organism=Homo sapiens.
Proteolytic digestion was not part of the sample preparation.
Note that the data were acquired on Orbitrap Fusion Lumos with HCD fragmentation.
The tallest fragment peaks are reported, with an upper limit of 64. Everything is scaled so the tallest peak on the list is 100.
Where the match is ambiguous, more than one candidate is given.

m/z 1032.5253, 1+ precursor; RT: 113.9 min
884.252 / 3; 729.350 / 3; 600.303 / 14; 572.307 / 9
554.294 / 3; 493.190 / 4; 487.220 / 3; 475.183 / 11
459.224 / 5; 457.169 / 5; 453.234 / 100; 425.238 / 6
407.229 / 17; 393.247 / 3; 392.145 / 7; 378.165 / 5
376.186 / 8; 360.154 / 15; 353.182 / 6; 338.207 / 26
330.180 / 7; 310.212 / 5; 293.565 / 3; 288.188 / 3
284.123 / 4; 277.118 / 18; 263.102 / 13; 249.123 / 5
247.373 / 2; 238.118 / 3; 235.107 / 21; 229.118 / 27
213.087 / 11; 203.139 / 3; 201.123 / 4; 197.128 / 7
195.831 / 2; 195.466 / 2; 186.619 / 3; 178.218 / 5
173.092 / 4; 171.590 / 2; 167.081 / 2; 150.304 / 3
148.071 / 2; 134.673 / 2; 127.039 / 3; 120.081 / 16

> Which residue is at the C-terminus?
L/I, leucine or isoleucine.

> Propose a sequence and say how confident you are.
[-17.0265]-QILDFETAL [99%]

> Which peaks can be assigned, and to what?
203.139 [y(2)+ +AL], 338.207 [b(3)+ +[-17.0265]-QIL], 453.234 [b(4)+ +D], 600.303 [b(5)+ +F], 729.350 [b(6)+ +E], 197.128 [a(2)+], 310.212 [a(3)+], 425.238 [a(4)+], 572.307 [a(5)+], 173.092 [int(TA)], 201.123 [int(LD-CO)], 229.118 [int(LD)], 235.107 [int(DF-CO)], 249.123 [int(FE-CO)], 263.102 [int(DF)], 277.118 [int(FE)], 360.154 [int(FET-H2O)], 376.186 [int(LDF)], 378.165 [int(FET)], 392.145 [int(DFE)], 493.190 [int(DFET)], 120.081 [imm F]

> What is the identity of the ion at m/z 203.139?
The ion observed at m/z 203.139 is y(2)+. It represents the last 2 residues (AL), charge 1+.

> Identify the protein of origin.
Endothelin-converting enzyme 1 (ECE1, P42892), residues 306 to 314.